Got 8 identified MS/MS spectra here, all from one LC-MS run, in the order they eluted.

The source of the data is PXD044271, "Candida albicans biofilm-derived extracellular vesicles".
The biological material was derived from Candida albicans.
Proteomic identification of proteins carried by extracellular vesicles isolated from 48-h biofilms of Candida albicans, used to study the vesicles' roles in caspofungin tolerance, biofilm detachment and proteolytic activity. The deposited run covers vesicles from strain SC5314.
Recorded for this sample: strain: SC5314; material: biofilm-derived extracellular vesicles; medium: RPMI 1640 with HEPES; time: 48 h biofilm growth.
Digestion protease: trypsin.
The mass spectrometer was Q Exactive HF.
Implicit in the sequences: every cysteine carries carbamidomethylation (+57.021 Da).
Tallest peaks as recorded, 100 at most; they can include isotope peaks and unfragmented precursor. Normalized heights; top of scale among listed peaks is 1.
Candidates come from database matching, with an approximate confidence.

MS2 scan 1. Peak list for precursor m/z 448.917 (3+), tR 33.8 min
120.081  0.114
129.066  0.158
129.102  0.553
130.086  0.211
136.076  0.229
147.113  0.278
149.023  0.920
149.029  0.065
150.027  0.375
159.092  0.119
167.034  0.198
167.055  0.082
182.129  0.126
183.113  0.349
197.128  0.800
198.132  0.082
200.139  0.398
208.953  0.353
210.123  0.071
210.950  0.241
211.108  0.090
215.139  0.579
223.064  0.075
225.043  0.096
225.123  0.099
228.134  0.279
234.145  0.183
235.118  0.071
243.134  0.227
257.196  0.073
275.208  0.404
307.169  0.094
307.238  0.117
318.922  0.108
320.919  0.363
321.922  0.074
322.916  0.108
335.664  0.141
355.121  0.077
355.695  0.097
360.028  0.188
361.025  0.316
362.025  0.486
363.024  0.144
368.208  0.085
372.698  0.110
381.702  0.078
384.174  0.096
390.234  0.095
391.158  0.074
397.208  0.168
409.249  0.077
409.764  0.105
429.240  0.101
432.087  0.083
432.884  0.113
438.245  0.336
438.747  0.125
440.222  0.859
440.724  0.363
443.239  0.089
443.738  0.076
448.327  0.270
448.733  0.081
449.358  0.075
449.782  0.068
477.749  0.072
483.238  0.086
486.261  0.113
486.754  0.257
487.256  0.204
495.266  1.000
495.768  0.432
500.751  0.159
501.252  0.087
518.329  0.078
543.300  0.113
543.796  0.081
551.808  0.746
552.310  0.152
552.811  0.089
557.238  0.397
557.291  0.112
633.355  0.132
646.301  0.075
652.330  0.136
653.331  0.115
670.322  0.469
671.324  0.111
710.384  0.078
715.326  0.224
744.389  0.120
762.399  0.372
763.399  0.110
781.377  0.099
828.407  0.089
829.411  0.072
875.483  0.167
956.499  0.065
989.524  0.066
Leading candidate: EIINLEDKDKK (near certain, 99%)
Mods: none
Theoretical neutral mass: 1343.7296 Da
Matched intensity: 38%
Protein's organism: Candida albicans
Precursor neutral mass: 1343.729 Da
Fragment matches: y1-18 (129.102); y1-17 (130.086); y1 (147.113); a2 (215.139); b2-18 (225.123); b2 (243.134); y2-18 (257.196); y2 (275.208); y9(3+) (368.208); y6-18(2+) (372.698); y6(2+) (381.702); y3 (390.234); y7-18(2+) (429.240); y7(2+) (438.245); y7(2+) M+1 (438.747); prec-17(3+) (443.239); y8-18(2+) (486.261); y8-17(2+) (486.754); y8-17(2+) M+1 (487.256); y8(2+) (495.266); y8(2+) M+1 (495.768); y4 (518.329); y9-17(2+) (543.300); y9-17(2+) M+1 (543.796); y9(2+) (551.808); y9(2+) M+1 (552.310); y9(2+) M+2 (552.811); y5 (633.355); y6-18 (744.389); y6 (762.399); y6 M+1 (763.399); y7 (875.483); y8 (989.524)

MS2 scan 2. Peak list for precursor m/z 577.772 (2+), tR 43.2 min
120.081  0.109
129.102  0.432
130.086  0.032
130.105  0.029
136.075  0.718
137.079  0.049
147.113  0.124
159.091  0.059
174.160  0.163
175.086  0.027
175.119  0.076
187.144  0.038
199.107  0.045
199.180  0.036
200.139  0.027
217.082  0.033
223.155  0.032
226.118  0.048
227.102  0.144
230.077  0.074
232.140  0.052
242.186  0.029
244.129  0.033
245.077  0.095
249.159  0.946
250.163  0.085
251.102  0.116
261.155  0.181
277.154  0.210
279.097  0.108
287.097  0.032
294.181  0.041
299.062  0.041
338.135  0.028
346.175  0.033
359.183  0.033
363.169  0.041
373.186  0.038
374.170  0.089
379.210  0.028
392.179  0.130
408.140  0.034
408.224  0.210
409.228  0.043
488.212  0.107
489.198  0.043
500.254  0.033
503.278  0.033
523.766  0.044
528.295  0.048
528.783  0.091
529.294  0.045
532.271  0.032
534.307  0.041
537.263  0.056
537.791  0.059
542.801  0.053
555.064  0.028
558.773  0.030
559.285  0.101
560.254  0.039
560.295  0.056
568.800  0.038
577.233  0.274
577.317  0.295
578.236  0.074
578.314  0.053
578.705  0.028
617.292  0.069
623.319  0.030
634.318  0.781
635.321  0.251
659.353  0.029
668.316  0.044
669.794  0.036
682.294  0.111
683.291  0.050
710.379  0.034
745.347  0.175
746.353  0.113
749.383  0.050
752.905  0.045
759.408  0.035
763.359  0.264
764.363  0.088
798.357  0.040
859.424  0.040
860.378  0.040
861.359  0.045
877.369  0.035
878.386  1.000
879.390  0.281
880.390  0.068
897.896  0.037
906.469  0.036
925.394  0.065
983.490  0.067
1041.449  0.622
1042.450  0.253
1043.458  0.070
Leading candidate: IYDEPEFNK (near certain, 99%)
Mods: none
Theoretical neutral mass: 1153.5292 Da
Matched intensity: 72%
Protein's organism: Candida albicans
Precursor neutral mass: 1153.529 Da
Fragment matches: imm. F (120.081); y1-18 (129.102); y1-17 (130.086); y1-18 M+1 (130.105); imm. Y (136.075); imm. Y M+1 (137.079); y1 (147.113); internal EP-28 (199.107); internal DE-28 (217.082); internal EP (227.102); y2-17 (244.129); internal DE (245.077); a2 (249.159); a2 M+1 (250.163); internal YD-28 (251.102); y2 (261.155); b2 (277.154); internal YD (279.097); b3-18 (374.170); b3 (392.179); internal YDE (408.140); y3 (408.224); y3 M+1 (409.228); internal PEFN (488.212); y4 (537.263); y5-17 (617.292); y5 (634.318); y5 M+1 (635.321); y6-18 (745.347); y6-18 M+1 (746.353); y6 (763.359); y6 M+1 (764.363); y7-18 (860.378); y7-17 (861.359); y7 (878.386); y7 M+1 (879.390); y7 M+2 (880.390); y8 (1041.449); y8 M+1 (1042.450); y8 M+2 (1043.458)

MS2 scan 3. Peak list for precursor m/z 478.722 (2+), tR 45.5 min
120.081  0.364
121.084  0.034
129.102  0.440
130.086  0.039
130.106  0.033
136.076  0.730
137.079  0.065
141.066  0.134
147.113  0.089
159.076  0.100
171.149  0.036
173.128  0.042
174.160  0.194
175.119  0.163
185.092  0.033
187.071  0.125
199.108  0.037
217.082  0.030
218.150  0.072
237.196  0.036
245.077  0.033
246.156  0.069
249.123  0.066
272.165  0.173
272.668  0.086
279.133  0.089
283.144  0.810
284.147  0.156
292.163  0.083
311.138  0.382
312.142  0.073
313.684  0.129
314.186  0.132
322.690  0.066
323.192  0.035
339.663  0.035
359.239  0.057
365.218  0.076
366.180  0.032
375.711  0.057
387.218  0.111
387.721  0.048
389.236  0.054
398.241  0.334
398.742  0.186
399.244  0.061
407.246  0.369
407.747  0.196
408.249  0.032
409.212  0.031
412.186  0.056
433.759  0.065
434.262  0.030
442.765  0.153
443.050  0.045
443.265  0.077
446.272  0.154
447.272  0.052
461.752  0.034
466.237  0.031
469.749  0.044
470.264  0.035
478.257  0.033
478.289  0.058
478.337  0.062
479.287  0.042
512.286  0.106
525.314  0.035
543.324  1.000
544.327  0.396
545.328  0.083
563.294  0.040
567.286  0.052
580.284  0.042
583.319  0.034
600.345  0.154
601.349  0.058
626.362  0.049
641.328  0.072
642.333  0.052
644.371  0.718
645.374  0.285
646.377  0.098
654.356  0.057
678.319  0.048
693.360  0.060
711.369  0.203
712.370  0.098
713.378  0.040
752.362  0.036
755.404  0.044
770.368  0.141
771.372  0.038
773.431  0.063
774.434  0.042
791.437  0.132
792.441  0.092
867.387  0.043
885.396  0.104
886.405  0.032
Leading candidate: ADEEFFAK (very likely, 90%)
Mods: none
Theoretical neutral mass: 955.4287 Da
Matched intensity: 16%
Protein's organism: Candida albicans
Precursor neutral mass: 955.429 Da
Fragment matches: imm. F (120.081); imm. F M+1 (121.084); y1-18 (129.102); y1-17 (130.086); y1-18 M+1 (130.106); y1 (147.113); a2 (159.076); b2 (187.071); y2 (218.150); y3 (365.218); y4 (512.286); y5 (641.328); y5 M+1 (642.333); y6-18 (752.362); y6 (770.368); y6 M+1 (771.372); y7-18 (867.387); y7 (885.396); y7 M+1 (886.405)

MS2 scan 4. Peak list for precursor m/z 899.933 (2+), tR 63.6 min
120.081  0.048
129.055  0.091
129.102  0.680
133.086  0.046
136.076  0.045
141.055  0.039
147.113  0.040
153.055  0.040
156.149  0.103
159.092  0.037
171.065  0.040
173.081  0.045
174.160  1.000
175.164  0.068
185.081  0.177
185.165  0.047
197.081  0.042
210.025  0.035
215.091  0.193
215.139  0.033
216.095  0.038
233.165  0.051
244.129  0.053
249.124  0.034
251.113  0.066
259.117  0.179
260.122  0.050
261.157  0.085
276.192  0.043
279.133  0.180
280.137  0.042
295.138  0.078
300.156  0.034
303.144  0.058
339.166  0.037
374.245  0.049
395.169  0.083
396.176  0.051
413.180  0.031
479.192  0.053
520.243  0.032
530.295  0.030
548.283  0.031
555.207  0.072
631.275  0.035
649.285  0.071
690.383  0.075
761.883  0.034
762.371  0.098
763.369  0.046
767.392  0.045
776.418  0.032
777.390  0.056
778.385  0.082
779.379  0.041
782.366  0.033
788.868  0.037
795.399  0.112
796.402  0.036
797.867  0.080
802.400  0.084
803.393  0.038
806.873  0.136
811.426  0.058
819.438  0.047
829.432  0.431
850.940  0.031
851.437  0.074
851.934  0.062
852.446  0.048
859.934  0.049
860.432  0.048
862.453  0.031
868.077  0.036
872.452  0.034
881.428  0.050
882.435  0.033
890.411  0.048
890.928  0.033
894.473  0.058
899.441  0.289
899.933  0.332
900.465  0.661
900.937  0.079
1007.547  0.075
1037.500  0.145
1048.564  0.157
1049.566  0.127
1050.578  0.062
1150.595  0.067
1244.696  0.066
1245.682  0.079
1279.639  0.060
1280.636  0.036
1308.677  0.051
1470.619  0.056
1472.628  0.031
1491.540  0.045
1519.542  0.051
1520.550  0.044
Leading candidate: FEDKEIGDVFATWNK (very likely, 90%)
Mods: none
Theoretical neutral mass: 1797.8574 Da
Matched intensity: 18%
Precursor neutral mass: 1797.851 Da
Fragment matches: imm. F (120.081); y1-18 (129.102); y1 (147.113); imm. W (159.092); y2-17 (244.129); a2 (249.124); y2 (261.157); b4 (520.243); y4 (548.283); b5-18 (631.275); b5 (649.285); y13(2+) (761.883); b6 (762.371); b6 M+1 (763.369); prec-18(2+) (890.928); y9 (1037.500); y10 (1150.595); y11 (1279.639); y11 M+1 (1280.636)

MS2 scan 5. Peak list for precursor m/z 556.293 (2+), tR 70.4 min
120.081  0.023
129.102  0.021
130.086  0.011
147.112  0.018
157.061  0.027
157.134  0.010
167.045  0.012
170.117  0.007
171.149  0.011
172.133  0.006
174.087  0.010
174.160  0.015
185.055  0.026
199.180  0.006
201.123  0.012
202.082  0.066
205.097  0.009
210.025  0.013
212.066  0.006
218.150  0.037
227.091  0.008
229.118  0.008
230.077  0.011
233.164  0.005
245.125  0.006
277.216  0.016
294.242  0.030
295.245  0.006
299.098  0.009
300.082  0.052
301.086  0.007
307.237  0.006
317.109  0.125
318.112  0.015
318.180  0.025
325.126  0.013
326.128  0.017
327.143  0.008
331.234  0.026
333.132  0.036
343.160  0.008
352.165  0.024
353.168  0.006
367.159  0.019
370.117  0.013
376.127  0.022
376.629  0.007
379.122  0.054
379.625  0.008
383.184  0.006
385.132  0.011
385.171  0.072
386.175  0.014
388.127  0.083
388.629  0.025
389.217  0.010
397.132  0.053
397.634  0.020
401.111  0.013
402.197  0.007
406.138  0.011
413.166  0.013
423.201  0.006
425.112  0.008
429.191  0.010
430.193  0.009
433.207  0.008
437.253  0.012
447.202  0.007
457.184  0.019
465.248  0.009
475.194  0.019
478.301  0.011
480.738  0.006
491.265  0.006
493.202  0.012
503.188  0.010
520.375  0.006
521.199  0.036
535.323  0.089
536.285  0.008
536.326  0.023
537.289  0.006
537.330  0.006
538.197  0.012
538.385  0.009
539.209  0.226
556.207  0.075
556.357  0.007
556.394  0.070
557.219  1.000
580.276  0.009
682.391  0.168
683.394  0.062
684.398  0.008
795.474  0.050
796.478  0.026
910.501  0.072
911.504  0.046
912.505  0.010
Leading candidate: SNDLFGFLAK (near certain, 99%)
Mods: none
Theoretical neutral mass: 1110.5710 Da
Matched intensity: 33%
Precursor neutral mass: 1110.571 Da
Fragment matches: imm. F (120.081); y1-18 (129.102); y1-17 (130.086); y1 (147.112); a2 (174.087); b2-17 (185.055); y2-17 (201.123); b2 (202.082); y2 (218.150); b3-18 (299.098); b3-17 (300.082); b3-17 M+1 (301.086); b3 (317.109); b3 M+1 (318.112); internal LFG (318.180); y3 (331.234); internal NDL (343.160); internal FGF (352.165); internal FGF M+1 (353.168); internal GFLA (389.217); b4-17 (413.166); internal DLFG (433.207); internal LFGF (465.248); y4 (478.301); y5 (535.323); y5 M+1 (536.326); y5 M+2 (537.330); y6 (682.391); y6 M+1 (683.394); y6 M+2 (684.398); y7 (795.474); y7 M+1 (796.478); y8 (910.501); y8 M+1 (911.504); y8 M+2 (912.505)

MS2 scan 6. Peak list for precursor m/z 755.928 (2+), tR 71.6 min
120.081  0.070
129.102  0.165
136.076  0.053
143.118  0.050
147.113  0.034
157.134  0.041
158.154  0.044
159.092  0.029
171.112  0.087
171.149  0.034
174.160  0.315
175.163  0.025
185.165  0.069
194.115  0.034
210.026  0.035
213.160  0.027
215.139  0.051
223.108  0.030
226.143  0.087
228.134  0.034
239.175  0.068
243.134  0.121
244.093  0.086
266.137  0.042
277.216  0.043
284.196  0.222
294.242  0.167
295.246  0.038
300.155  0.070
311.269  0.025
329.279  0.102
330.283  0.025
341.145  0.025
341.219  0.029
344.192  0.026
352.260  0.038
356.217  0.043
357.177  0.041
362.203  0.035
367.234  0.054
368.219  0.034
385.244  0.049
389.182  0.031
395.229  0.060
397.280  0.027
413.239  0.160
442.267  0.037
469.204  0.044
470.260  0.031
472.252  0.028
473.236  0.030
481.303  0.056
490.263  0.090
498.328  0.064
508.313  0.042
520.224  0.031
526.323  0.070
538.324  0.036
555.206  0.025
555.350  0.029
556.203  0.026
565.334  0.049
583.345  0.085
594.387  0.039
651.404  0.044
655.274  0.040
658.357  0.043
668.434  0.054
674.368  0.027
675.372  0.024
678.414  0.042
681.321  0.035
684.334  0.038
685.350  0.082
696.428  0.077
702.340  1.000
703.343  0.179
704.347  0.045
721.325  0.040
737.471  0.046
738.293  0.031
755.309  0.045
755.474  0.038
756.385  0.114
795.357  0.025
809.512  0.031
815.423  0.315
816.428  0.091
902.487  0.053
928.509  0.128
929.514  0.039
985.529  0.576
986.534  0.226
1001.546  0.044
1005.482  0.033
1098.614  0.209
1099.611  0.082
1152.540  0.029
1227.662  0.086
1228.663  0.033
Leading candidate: GLLELGLLPDQQSK (near certain, 99%)
Mods: none
Theoretical neutral mass: 1509.8403 Da
Matched intensity: 65%
Protein's organism: Candida albicans
Precursor neutral mass: 1509.841 Da
Fragment matches: y1-18 (129.102); a2 (143.118); y1 (147.113); b2 (171.112); internal LE-28 (215.139); internal LE (243.134); internal DQ (244.093); b3 (284.196); internal ELG (300.155); internal PDQ (341.145); y3-18 (344.192); internal LLE (356.217); y3 (362.203); a4 (385.244); b4-18 (395.229); internal LGLL (397.280); b4 (413.239); internal PDQQ (469.204); y4-18 (472.252); y4-17 (473.236); y4 (490.263); a5 (498.328); b5-18 (508.313); b5 (526.323); a6 (555.350); b6-18 (565.334); b6 (583.345); a7 (668.434); b7-18 (678.414); y6-18 (684.334); b7 (696.428); y6 (702.340); y6 M+1 (703.343); y6 M+2 (704.347); b8 (809.512); y7 (815.423); y7 M+1 (816.428); y8 (928.509); y8 M+1 (929.514); y9 (985.529); y9 M+1 (986.534); y10 (1098.614); y10 M+1 (1099.611); y11 (1227.662); y11 M+1 (1228.663)

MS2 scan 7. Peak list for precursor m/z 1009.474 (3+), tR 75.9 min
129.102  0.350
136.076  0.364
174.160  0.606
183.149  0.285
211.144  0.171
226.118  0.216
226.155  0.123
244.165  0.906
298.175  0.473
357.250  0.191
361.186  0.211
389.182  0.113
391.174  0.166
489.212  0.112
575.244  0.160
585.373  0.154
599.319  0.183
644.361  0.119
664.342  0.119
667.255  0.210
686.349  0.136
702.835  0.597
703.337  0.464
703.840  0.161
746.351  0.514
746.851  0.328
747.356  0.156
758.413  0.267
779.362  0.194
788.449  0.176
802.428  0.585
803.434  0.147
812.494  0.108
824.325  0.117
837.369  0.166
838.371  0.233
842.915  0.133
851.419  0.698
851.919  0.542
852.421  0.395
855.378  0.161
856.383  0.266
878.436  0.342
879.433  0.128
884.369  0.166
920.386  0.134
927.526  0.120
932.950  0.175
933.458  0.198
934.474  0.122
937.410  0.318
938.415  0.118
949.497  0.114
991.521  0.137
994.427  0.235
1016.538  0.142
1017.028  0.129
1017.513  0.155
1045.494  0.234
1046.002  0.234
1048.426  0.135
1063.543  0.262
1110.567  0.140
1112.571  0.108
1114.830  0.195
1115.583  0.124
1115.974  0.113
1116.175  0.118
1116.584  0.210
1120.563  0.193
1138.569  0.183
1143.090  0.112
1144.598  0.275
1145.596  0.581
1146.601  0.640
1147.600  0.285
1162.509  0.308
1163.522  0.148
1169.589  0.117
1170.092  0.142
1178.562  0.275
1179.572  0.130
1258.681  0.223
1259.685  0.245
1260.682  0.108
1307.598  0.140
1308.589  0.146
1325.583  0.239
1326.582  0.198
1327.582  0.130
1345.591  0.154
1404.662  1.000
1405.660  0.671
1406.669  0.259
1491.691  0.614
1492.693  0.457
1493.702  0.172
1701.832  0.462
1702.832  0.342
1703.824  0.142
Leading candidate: ADYSNCLLGPAYPISPEDNFGTTADIPK (near certain, 99%)
Mods: only the fixed ones
Theoretical neutral mass: 3025.4015 Da
Matched intensity: 60%
Protein's organism: Candida albicans
Precursor neutral mass: 3025.400 Da
Fragment matches: y1-18 (129.102); imm. Y (136.076); internal PI-28 (183.149); internal PI (211.144); internal GPA (226.118); y2-18 (226.155); y2 (244.165); internal PIS (298.175); y3 (357.250); internal GPAY (389.182); y6 (644.361); y13(2+) (702.835); y13(2+) M+1 (703.337); y13(2+) M+2 (703.840); y14(2+) (746.351); y14(2+) M+1 (746.851); y14(2+) M+2 (747.356); y8 (802.428); y8 M+1 (803.434); b7 (824.325); y16(2+) (851.419); y16(2+) M+1 (851.919); y16(2+) M+2 (852.421); b8-17 (920.386); y17(2+) (932.950); y17(2+) M+1 (933.458); b8 (937.410); b8 M+1 (938.415); y9 (949.497); b9 (994.427); y10 (1063.543); b11 (1162.509); b11 M+1 (1163.522); y11 (1178.562); y11 M+1 (1179.572); y12 (1307.598); y12 M+1 (1308.589); b12 (1325.583); b12 M+1 (1326.582); b12 M+2 (1327.582); y13 (1404.662); y13 M+1 (1405.660); y13 M+2 (1406.669); y14 (1491.691); y14 M+1 (1492.693); y14 M+2 (1493.702); y16 (1701.832); y16 M+1 (1702.832); y16 M+2 (1703.824)

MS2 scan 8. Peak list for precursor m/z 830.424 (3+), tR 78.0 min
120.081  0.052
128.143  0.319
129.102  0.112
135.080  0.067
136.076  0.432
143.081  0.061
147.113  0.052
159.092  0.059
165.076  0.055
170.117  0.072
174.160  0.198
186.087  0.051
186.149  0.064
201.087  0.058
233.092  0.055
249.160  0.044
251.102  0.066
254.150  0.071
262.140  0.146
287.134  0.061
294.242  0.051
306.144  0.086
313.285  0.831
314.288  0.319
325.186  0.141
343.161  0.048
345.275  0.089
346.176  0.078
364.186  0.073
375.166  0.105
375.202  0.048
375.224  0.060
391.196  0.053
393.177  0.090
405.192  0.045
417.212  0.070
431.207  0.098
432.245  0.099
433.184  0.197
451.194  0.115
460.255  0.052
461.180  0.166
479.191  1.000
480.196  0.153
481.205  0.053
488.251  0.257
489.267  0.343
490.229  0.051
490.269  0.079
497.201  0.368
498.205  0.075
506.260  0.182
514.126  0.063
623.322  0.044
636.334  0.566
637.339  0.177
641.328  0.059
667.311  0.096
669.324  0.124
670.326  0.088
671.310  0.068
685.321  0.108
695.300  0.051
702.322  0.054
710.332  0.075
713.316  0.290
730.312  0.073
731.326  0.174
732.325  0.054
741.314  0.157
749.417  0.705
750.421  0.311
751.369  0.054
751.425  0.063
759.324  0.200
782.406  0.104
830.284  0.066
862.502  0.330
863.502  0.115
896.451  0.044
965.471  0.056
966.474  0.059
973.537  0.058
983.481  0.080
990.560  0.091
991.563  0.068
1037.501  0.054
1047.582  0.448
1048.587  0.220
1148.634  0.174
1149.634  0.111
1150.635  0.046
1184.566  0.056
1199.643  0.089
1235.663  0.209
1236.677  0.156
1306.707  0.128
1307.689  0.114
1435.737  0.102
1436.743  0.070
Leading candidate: AAYSLYLNSAEASTGQIIFGGIDK (near certain, 99%)
Mods: none
Theoretical neutral mass: 2488.2486 Da
Matched intensity: 53%
Protein's organism: Candida albicans
Precursor neutral mass: 2488.250 Da
Fragment matches: imm. F (120.081); y1-18 (129.102); imm. Y (136.076); b2 (143.081); y1 (147.113); internal GQ (186.087); internal AE (201.087); internal YS-18 (233.092); internal YS (251.102); y2 (262.140); internal TGQ (287.134); b3 (306.144); internal GGID (343.161); internal YSL-18 (346.176); internal YSL (364.186); b4-18 (375.166); internal IFGG (375.202); y3 (375.224); internal YLN (391.196); b4 (393.177); y4 (432.245); b5-18 (488.251); y5 (489.267); y5 M+1 (490.269); b5 (506.260); y6 (636.334); y6 M+1 (637.339); a6 (641.328); b6 (669.324); b6 M+1 (670.326); y7 (749.417); y7 M+1 (750.421); y7 M+2 (751.425); b7 (782.406); y8 (862.502); y8 M+1 (863.502); b8 (896.451); b9-18 (965.471); b9-18 M+1 (966.474); y9-17 (973.537); b9 (983.481); y9 (990.560); y9 M+1 (991.563); b10-17 (1037.501); y10 (1047.582); y10 M+1 (1048.587); y11 (1148.634); y11 M+1 (1149.634); y11 M+2 (1150.635); y12 (1235.663); y12 M+1 (1236.677); y13 (1306.707); y14 (1435.737); y14 M+1 (1436.743)